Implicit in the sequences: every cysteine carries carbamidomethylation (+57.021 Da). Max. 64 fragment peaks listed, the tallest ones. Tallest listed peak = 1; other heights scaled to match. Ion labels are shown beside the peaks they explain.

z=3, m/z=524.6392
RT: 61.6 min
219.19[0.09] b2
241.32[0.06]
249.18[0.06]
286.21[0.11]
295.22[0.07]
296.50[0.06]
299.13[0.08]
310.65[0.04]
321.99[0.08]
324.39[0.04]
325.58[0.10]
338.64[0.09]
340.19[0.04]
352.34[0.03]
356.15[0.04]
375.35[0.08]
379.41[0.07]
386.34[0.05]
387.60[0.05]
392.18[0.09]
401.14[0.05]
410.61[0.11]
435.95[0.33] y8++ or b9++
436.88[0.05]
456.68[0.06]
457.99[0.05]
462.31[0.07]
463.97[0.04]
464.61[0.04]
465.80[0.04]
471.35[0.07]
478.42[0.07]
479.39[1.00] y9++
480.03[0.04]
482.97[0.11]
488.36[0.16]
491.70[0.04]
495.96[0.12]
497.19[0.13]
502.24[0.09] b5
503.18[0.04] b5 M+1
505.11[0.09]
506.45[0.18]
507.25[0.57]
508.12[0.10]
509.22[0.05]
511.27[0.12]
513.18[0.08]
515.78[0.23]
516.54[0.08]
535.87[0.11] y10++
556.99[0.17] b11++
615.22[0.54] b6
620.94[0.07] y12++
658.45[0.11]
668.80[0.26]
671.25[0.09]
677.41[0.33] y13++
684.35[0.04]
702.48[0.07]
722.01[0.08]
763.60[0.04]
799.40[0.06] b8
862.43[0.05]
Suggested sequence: AFLGLLSPAELEALK (prob. 90%)
Modified residues: none
Error: -0.8 ppm
Matched intensity: 37%
Neutral mass: 1570.896 Da
Order not shown by the fragments: A1-F2, G4-L5, S7-P8, A9-L11, E12-K15

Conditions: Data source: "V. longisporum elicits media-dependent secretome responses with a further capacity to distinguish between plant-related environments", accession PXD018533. Sampled organism(s): Verticillium longisporum. Experimental condition: strain: Vl43; material: culture supernatant (exoproteome); medium: simulated xylem medium; time: 4 days in test medium after 4 days pre-culture. The digest was prepared with trypsin. Acquired on LTQ Orbitrap Velos with CID. Fragment m/z values are accurate only to about 0.5.